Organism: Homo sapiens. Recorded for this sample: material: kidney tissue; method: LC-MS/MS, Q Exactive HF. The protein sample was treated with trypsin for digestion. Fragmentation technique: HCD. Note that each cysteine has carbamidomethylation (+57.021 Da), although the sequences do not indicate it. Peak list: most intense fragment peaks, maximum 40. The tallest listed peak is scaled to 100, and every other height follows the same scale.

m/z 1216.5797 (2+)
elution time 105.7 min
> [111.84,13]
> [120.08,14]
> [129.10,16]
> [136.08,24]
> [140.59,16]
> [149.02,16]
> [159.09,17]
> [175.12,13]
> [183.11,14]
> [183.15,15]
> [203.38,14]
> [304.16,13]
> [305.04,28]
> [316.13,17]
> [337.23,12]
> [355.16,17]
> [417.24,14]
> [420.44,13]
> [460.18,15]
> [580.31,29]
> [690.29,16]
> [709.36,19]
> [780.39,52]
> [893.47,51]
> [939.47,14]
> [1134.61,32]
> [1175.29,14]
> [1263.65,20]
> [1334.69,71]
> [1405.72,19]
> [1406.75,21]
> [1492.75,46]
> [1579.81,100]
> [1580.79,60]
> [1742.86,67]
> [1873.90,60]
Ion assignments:
m/z 175.12: y1 +R
m/z 304.16: y2 +E
m/z 417.24: y3 +L
m/z 580.31: y4 +Y
m/z 709.36: y5 +E
m/z 780.39: y6 +A
m/z 893.47: y7 +L
m/z 1134.61: y9 +QL
m/z 1263.65: y10 +E
m/z 1334.69: y11 +A
m/z 1405.72: y12 +A
m/z 1492.75: y13 +S
m/z 1579.81: y14 +S
m/z 1742.86: y15 +Y
m/z 1873.90: y16 +M
m/z 690.29: b6
m/z 355.16: b4-H2O
m/z 129.10: a2
m/z 316.13: internal-EW
m/z 136.08: immonium Y
m/z 159.09: immonium W
Call: VGSEWMYSSAAEQLLAEYLER
Certainty: 0.99
Mods: none; Molecular formula: C108H162N26O36S; Precursor error: +3.4 ppm; Protein: 5'-3' exoribonuclease 1 (XRN1, Q8IZH2); Protein's organism: Homo sapiens; Measured neutral mass: 2431.145 Da